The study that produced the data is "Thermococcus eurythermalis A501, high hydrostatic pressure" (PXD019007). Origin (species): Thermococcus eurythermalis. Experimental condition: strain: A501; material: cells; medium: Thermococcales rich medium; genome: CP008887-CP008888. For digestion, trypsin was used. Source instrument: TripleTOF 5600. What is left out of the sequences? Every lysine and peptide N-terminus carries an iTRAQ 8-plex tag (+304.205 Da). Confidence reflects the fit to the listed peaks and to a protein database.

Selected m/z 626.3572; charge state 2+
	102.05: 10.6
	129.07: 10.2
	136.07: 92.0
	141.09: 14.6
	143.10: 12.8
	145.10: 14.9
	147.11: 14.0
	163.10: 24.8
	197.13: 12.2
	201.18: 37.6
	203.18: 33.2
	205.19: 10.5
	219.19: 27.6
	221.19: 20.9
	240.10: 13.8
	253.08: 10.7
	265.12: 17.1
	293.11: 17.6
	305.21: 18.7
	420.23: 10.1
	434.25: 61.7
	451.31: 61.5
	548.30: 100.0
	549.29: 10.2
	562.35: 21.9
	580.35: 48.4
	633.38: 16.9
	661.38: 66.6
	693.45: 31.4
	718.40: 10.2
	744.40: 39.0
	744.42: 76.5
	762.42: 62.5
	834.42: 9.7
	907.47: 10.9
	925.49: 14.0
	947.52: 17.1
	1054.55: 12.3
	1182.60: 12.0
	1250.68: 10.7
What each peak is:
mz,ion
102.05,imm(E)
834.42,y_7
Possible sequences: {"ITELTNTR": 0.60}
Neutral mass: 1250.700 Da